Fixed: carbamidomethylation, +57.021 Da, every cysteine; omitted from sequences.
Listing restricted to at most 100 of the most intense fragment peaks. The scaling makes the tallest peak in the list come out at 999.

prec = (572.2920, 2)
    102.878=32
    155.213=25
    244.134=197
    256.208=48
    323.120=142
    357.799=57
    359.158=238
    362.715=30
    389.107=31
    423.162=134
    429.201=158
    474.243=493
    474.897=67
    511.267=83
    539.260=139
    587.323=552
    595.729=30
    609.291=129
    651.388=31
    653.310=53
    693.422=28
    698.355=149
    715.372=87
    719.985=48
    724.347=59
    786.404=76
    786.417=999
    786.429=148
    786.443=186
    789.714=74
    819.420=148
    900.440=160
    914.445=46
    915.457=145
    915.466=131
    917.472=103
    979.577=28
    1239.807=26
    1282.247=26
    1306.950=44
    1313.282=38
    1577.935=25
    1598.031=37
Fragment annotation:
474.243  y4
587.323  y5
715.372  y6
786.417  y7
915.466  y8
429.201  b4
698.355  y6-NH3
653.310  b6-NH3
724.347  b7-NH3
Proposed sequence: DIEAQIANNR
ID confidence: 99%
Molecular formula: C46H78N16O18 | Monoisotopic mass: 1142.5680 Da | Intensity explained: 49% | Bonds covered: 5 of 9 | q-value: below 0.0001 | Order taken from the database: D1-I2, A7-R10

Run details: Sample from Homo sapiens. Sample conditions: strain: HEK293T; material: cell lysate; extract: TiO2 phosphopeptide enrichment; genotype: GFP only (control). Protease: trypsin.